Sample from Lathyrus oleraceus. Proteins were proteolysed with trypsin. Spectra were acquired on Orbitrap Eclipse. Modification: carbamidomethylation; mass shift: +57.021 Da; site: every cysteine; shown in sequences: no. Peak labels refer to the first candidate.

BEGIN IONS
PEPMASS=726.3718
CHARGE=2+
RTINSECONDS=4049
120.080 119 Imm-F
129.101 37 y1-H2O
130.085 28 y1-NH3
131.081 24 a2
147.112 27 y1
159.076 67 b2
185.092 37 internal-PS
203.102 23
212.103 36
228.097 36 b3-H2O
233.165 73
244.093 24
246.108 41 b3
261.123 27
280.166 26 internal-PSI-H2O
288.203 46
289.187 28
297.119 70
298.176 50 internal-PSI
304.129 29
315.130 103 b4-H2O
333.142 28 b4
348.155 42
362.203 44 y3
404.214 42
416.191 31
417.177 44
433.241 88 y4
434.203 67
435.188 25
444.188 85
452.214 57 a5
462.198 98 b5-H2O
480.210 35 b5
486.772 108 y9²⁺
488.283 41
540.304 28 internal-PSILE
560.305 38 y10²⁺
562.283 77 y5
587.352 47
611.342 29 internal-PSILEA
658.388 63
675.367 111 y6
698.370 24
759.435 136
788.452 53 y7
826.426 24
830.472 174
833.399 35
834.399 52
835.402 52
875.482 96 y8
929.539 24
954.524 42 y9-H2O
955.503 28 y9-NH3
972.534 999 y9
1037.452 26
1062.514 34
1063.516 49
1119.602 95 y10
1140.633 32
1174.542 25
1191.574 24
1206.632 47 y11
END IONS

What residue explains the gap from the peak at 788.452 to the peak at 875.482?
The difference is 87.030, which corresponds to serine (S), residue mass 87.032.

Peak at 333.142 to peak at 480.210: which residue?
The gap amounts to 147.068; the matching residue is phenylalanine (F) at residue mass 147.068.

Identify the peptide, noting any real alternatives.
TGSSFPSILEASQK
Est. probability: 99%
Another precursor seems to contribute: TTITM[Oxidation]DKNDPNVATAVAELR [z=3] - b2 203.102, y2 288.203, y4 488.283, y5 587.352, y6 658.388, y7 759.435, y8 830.472, y9 929.539, y11 1140.633